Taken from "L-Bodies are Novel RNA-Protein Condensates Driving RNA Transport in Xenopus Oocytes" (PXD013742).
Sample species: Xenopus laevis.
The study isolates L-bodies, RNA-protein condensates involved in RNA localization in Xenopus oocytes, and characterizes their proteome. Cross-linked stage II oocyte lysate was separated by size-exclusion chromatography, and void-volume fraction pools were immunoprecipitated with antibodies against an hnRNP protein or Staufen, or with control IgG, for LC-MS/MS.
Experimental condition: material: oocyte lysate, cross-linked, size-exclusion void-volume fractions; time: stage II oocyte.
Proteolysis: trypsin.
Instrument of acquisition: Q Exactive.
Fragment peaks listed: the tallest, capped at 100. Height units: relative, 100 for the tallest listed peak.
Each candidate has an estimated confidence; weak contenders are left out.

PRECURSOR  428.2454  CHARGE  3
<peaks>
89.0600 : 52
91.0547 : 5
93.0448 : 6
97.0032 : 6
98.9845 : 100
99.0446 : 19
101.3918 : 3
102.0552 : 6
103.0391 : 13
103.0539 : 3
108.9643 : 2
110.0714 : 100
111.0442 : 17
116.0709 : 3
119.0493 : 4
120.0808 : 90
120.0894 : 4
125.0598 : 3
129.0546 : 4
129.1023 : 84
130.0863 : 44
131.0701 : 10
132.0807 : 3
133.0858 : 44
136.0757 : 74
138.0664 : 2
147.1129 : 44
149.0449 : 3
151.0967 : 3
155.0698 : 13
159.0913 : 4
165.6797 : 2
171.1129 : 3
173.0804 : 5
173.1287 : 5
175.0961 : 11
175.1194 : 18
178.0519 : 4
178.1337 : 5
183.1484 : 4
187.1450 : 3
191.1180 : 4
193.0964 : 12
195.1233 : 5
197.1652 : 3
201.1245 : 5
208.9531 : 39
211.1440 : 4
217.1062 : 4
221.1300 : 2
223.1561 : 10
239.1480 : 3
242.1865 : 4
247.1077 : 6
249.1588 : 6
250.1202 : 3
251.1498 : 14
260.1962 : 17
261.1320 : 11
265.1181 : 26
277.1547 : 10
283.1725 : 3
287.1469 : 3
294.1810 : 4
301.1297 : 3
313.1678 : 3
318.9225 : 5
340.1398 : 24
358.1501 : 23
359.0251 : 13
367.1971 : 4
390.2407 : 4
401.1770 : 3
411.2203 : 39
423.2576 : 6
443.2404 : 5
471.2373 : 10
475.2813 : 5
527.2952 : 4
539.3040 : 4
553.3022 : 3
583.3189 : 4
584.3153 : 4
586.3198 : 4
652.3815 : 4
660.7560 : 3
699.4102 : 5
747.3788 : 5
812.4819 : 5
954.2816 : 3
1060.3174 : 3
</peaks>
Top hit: IGYHLLYYLK
Conf.: 99%
Modifications: none | Elemental formula: C65H95N13O14 | Calculated mass: 1281.7121 Da | Error: +1.7 ppm | Matched intensity: 37% | Residues the ladder does not order: I1-G2
Labelled peaks: imm(H) 110.07, y1-H2O 129.10, y1-NH3 130.09, imm(Y) 136.08, y1 147.11, b2 171.11, y2-H2O 242.19, y2 260.20, internal GYH 358.15, internal LLY 390.24, y3 423.26, a4 443.24, b4 471.24, y7++ 475.28, internal YHLL 527.30, internal LLYY 553.30, b5 584.32, y4 586.32, y5 699.41, y6 812.48